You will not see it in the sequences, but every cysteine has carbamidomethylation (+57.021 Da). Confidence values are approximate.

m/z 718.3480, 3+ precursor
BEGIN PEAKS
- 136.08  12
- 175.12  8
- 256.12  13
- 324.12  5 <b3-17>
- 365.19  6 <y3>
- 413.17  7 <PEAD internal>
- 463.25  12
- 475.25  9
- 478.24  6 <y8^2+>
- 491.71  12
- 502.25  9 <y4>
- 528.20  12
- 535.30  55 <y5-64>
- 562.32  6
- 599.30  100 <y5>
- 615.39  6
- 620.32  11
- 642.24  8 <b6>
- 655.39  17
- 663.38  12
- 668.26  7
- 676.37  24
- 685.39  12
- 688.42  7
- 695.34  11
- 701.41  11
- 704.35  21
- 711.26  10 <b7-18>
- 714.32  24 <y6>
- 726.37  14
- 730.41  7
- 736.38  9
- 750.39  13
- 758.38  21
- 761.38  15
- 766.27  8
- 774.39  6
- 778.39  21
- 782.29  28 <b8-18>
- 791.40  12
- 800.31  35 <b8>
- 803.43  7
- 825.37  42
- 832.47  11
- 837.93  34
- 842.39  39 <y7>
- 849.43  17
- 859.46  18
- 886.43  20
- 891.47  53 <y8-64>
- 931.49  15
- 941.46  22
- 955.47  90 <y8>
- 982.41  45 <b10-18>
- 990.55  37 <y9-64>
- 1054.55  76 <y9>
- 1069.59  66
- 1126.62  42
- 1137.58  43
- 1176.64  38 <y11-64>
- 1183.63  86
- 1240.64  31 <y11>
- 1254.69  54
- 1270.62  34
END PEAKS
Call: NPEADDSALSVVLQDPHM(ox)AK
Posterior probability: 99%
Alternative assignments: -
Modifications: oxidation on M18 | Molecular formula: C90H145N25O34S | Calculated monoisotopic mass: 2152.0106 Da | Intensity explained: 45% | Cleavages seen: 10 of 19

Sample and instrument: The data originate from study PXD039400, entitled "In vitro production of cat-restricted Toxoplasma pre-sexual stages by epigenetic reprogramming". Species in the dataset: Homo sapiens and Toxoplasma gondii RH. Conditions of this sample: strain: RH AP2XII-1 mAID / AP2XI-2 mAID; material: infected human foreskin fibroblast cells; genotype: AP2XII-1 and AP2XI-2 conditional double knockdown (auxin-inducible degron); treatment: indole-3-acetic acid (AP2 depletion); time: 48 h; medium: DMEM with 10% fetal bovine serum. Digested with trypsin. Mass spectrometer: Q Exactive HF.